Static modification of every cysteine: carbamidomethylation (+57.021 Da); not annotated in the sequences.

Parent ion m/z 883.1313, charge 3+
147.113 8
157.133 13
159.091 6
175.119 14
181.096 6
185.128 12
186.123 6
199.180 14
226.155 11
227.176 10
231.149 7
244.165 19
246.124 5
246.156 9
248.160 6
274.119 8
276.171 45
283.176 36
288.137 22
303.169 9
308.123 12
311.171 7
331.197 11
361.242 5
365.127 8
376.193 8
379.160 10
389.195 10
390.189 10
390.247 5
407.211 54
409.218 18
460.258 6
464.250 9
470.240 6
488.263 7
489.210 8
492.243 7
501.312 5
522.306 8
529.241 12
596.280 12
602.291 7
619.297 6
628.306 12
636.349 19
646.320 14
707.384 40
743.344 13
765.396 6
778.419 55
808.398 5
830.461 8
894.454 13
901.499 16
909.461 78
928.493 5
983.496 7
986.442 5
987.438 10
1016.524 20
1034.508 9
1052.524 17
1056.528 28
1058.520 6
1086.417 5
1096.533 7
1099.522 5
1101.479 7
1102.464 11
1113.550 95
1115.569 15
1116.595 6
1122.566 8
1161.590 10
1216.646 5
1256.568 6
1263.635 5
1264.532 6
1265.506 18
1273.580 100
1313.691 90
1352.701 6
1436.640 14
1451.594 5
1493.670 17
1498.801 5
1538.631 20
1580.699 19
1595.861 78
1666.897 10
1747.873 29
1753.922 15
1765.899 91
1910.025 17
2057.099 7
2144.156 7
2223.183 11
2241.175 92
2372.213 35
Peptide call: FKMPSFGVSAPGKPTVDASLEVASPK
Estimated confidence: 99%
Runners-up: none in contention
Modifications: none
Monoisotopic mass: 2646.3727 Da
Backbone bonds with an ion: 16 of 25
From protein: Protein AHNAK2 isoform X2 (Ahnak2, A0A9J7FZR3)
Species: Cricetulus griseus
Observed mass: 2646.372 Da
Annotation: 147.113 = y1+ | 244.165 = y2+ | 331.197 = y3+ | 830.461 = y8+ | 901.499 = y9+ | 1016.524 = y10+ | 1216.646 = y12+ | 1313.691 = y13+ | 1498.801 = y15+ | 1595.861 = y16+ | 1666.897 = y17+ | 1753.922 = y18+ | 1910.025 = y20+ | 2057.099 = y21+ | 2241.175 = y23+ | 2372.213 = y24+ | 276.171 = b2+ | 407.211 = b3+ | 894.454 = b8+ | 1052.524 = b10+ | 909.461 = b18++ | 226.155 = y2-H2O+ | 2223.183 = y23-H2O+ | 389.195 = b3-H2O+ | 1034.508 = b10-H2O+ | 186.123 = internal GK | 283.176 = internal PGK

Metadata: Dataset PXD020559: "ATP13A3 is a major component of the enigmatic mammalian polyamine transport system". Sample from Cricetulus griseus. Recorded for this sample: strain: CHO cells; material: cells; extract: membrane fraction. The peptides come from proteins digested with trypsin. The instrument in this experiment was Q Exactive HF. Where isotope peaks gave a fragment's charge, it was converted to its singly charged m/z.